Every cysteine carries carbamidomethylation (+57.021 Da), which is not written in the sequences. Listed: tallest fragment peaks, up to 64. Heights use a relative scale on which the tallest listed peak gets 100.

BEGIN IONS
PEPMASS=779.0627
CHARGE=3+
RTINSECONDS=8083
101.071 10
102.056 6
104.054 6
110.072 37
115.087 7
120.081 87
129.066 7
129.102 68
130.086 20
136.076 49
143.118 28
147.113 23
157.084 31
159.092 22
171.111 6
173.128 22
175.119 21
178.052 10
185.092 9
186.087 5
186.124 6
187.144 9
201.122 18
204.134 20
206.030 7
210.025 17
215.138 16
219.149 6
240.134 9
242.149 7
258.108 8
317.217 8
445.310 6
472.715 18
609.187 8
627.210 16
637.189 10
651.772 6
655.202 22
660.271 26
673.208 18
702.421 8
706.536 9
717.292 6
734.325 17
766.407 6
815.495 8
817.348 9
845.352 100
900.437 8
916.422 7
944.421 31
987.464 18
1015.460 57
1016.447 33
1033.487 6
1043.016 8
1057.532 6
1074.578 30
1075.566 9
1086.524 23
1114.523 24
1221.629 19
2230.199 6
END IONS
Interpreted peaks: 147.113 is y1, 204.134 is y2, 317.217 is y3, 445.310 is y4, 702.421 is y6, 815.495 is y7, 1074.578 is y10, 1221.629 is y11, 660.271 is b5, 717.292 is b6, 845.352 is b7, 944.421 is b8, 472.715 is b8++, 1015.460 is b9, 1114.523 is b10, 129.102 is y1-H2O, 130.086 is y1-NH3, 186.124 is y2-H2O, 1086.524 is b20-NH3++, 916.422 is a8, 987.464 is a9, 143.118 is internal VA-CO, 171.111 is internal VA, 186.087 is internal GQ, 242.149 is internal LQ, 258.108 is internal QE, 101.071 is imm. Q, 102.056 is imm. E, 120.081 is imm. F, 136.076 is imm. Y
Best hit: [Gln->pyro-Glu]-QNRYDGQVAVFGSDLQEKLGK, very high, 99%
Mods: cyclisation to pyroglutamate on the N-terminus; Formula: C102H159N29O34; Monoisotopic mass: 2334.1604 Da; Error: +2.5 ppm; Share of listed intensity explained: 62%; Protein: Ubiquitin-like modifier-activating enzyme 1 (UBA1, P22314); Protein positions: 448-468; Species: Homo sapiens; Neutral mass: 2334.166 Da

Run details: Sample organism: Homo sapiens. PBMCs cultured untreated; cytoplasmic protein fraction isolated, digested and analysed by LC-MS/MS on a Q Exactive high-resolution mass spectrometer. The sample: material: peripheral blood mononuclear cells; treatment: untreated control; extract: cytoplasmic proteins; method: LC-MS/MS, Q Exactive. The protein sample was treated with trypsin for digestion. The data were collected using HCD fragmentation.